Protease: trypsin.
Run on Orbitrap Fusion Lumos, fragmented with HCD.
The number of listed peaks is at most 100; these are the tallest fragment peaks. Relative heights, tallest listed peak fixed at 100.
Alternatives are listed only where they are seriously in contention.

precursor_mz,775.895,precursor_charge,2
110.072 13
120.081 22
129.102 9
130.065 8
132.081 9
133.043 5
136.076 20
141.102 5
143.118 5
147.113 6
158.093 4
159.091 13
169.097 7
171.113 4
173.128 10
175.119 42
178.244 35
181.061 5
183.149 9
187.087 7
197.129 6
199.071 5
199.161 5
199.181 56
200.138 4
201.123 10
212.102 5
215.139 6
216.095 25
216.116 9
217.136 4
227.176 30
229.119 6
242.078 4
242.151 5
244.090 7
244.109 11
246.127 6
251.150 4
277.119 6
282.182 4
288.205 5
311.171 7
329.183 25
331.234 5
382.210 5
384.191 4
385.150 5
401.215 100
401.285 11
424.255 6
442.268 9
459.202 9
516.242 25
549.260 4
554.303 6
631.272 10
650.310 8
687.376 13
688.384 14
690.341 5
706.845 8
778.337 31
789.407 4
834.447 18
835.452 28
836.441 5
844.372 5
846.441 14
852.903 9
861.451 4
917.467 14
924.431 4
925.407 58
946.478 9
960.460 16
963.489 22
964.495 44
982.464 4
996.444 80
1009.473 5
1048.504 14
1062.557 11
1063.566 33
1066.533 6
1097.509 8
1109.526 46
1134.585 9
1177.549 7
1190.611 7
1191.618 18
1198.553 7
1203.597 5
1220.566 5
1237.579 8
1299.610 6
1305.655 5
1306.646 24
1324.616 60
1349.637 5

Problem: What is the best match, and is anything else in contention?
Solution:
#1 ILFEMAGVSEEVAR: 0.90

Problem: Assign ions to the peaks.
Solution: 175.119 -> y1 +R, 690.341 -> y6, 789.407 -> y7 +V, 846.441 -> y8 +G, 917.467 -> y9 +A, 1048.504 -> y10 +M, 1177.549 -> y11 +E, 1324.616 -> y12 +F, 227.176 -> b2 +IL, 861.451 -> b8, 158.093 -> y1-NH3, 516.242 -> y10-NH3++, 199.181 -> a2, 120.081 -> immonium F

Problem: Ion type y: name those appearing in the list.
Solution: y1, y6, y7, y8, y9, y10, y11 and y12.

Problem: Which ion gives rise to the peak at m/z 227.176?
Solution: The m/z 227.176 peak is b2, meaning the first 2 residues (IL), charge 1+.

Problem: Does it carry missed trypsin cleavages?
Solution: No missed sites.

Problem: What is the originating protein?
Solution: Large ribosomal subunit protein uL16 (rplP, Q2RFQ4), residues 102 to 115.